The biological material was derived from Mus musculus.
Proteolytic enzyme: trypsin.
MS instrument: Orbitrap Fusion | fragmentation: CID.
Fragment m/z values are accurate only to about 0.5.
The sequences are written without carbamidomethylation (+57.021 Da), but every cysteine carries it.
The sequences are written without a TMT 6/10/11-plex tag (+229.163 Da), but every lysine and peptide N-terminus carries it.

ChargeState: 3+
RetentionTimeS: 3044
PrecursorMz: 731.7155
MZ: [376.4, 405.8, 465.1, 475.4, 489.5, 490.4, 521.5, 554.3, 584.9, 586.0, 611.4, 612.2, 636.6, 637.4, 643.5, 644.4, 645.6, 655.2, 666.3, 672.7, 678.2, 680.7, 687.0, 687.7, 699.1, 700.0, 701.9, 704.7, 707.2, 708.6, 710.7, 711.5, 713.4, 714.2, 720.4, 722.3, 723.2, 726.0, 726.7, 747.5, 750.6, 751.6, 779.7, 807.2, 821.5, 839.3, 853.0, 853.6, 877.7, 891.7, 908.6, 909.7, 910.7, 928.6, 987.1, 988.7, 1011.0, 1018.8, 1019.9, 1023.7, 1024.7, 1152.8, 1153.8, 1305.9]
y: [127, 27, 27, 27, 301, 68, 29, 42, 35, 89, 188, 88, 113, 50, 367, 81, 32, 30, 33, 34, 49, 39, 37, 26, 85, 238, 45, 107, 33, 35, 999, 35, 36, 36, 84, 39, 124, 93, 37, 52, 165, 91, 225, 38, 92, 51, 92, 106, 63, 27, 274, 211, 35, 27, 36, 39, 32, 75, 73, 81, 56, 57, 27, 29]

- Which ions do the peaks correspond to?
  y1 +K 376.4 | y2 +I 489.5 | y3 +F 636.6 | y4 +N 750.6 | y5 +A 821.5 | y6 +S 908.6 | y7 +D 1023.7 | y10(2+) +HLE 701.9 | b5 928.6 | b6(2+) +L 521.5 | b7(2+) +E 586.0 | b8(2+) +D 643.5 | b9(2+) +S 687.0 | b10(2+) +A 722.3 | b11(2+) +N 779.7 | b12(2+) +F 853.0 | y6-NH3 891.7 | parent-H2O(3+) 726.0 | y2 iso1 490.4 | y3 iso1 637.4 | y4 iso1 751.6 | y7 iso1 1024.7

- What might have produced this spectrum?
  REEM(+15.99)HLEDSANFIK (0.99)

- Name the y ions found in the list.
  y1, y2, y3, y4, y5, y6, y7 and y10.

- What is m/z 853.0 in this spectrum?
  m/z 853.0 is labelled b12(2+), which refers to the first 12 residues (REEMHLEDSANF), charge 2+.